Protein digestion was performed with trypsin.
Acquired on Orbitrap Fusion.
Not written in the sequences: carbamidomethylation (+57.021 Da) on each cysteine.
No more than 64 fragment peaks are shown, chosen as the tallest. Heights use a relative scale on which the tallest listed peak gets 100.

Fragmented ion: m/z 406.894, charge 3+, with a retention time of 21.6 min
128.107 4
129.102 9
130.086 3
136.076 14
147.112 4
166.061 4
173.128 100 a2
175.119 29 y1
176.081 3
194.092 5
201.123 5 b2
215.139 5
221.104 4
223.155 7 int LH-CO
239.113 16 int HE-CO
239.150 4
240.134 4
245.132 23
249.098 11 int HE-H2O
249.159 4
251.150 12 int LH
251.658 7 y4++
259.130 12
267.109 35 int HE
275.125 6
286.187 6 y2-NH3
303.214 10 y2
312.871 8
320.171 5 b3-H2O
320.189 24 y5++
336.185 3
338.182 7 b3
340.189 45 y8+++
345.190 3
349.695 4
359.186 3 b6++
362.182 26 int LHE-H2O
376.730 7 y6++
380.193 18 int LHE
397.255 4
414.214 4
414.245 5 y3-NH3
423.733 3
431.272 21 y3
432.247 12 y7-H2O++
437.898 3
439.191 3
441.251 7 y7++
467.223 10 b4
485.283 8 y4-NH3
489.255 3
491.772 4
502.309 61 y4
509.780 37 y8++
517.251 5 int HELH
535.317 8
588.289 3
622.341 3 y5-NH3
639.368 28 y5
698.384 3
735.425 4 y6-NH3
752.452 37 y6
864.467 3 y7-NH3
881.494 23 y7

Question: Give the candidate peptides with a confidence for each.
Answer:
1. SLHELHAQKR	99%